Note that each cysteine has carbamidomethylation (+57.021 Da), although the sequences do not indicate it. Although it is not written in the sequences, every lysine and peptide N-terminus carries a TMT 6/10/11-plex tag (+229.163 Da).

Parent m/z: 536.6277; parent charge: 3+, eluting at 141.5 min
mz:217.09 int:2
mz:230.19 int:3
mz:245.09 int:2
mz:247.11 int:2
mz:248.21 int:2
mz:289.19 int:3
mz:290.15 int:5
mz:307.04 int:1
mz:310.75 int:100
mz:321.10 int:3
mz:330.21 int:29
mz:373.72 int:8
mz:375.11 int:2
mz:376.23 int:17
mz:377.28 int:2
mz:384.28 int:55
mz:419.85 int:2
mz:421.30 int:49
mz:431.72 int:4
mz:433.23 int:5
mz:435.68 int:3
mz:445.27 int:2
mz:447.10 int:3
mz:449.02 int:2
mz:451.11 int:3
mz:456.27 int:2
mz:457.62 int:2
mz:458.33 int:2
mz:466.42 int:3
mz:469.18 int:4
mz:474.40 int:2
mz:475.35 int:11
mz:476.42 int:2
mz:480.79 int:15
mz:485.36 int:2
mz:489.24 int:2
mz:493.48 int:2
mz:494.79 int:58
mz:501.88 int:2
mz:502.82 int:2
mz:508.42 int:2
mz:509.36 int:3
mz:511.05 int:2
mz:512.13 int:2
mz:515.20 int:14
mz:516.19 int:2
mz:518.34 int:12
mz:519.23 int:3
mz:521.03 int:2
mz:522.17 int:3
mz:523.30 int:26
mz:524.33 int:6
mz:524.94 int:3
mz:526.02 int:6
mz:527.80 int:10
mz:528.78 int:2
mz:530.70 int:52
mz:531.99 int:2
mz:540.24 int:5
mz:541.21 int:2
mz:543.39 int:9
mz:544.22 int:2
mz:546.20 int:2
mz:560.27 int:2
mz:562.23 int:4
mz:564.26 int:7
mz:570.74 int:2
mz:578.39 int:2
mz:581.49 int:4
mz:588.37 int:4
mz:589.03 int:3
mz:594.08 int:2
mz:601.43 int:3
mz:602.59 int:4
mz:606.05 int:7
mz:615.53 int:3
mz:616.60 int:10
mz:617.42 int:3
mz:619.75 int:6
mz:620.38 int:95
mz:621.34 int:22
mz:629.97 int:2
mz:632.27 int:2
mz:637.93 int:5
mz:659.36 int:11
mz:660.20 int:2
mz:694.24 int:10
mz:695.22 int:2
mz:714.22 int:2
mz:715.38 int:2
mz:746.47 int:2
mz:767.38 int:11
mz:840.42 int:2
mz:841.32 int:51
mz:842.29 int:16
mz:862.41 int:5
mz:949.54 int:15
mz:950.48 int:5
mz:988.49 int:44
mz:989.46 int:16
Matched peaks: 376.23 y1 | 523.30 y2 | 620.38 y3 | 310.75 y3^2 | 767.38 y4 | 384.28 y4^2 | 540.24 b2 | 694.24 b4 | 841.32 b5 | 421.30 b5^2 | 988.49 b6 | 494.79 b6^2 | 543.39 b7^2 | 616.60 b8^2 | 530.70 parent-18^3 | 377.28 y1 iso1 | 524.33 y2 iso1 | 541.21 b2 iso1 | 621.34 y3 iso1 | 695.22 b4 iso1 | 842.29 b5 iso1 | 989.46 b6 iso1
Proposed peptides:
  YFPGM(+15.99)FPFK | near certain
Mods: oxidation on M5
Chemical formula: C75[13C]8H116N12[15N]2O16S
Precursor error: -0.7 ppm
Cleavages seen: 6 of 8
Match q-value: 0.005
Protein's organism: Homo sapiens
Order not fixed by the main ion series: Y1-F2, P3-G4

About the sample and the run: Organism of origin: Homo sapiens. Cleaved with trypsin. Spectra were acquired by CID fragmentation; the instrument was Orbitrap Fusion. Fragments were measured at unit resolution, so match them within 0.5 m/z.